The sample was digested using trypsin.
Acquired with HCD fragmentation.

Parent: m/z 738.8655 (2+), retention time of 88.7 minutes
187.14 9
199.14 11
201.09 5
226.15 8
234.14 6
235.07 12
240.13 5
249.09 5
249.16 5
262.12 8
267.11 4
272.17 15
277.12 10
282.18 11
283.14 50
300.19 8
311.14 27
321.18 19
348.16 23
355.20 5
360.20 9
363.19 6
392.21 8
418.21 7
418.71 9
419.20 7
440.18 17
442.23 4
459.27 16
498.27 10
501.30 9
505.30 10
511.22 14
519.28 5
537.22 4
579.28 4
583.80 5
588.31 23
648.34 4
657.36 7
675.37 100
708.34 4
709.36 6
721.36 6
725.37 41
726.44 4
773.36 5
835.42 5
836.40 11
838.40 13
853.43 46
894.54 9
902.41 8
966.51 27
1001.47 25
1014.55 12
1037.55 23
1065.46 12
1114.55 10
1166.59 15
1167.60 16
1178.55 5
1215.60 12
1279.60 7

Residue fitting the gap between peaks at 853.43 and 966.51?
The difference is 113.08, which corresponds to leucine or isoleucine (L/I), residue mass 113.08.

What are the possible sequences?
- YFEAIQHEVNAR (prob. 0.99)

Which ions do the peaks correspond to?
360.20 -> y3, 459.27 -> y4, 588.31 -> y5, 725.37 -> y6, 363.19 -> y6++, 853.43 -> y7, 966.51 -> y8, 1037.55 -> y9, 519.28 -> y9++, 1166.59 -> y10, 583.80 -> y10++, 311.14 -> b2, 440.18 -> b3, 511.22 -> b4, 708.34 -> y6-NH3, 835.42 -> y7-H2O, 836.40 -> y7-NH3, 418.21 -> y7-H2O++, 418.71 -> y7-NH3++, 283.14 -> a2, 201.09 -> internal EA, 267.11 -> internal HE, 277.12 -> internal FE, 348.16 -> internal FEA, 1167.60 -> y10 isotope
Apparently also in the isolation window: VVTLYEQM(ox)PEPR [z=2] - 199.14 -> b2, 272.17 -> y2, 300.19 -> b3, 498.27 -> y4, 773.36 -> y6, 902.41 -> y7, 1065.46 -> y8, 1178.55 -> y9, 1279.60 -> y10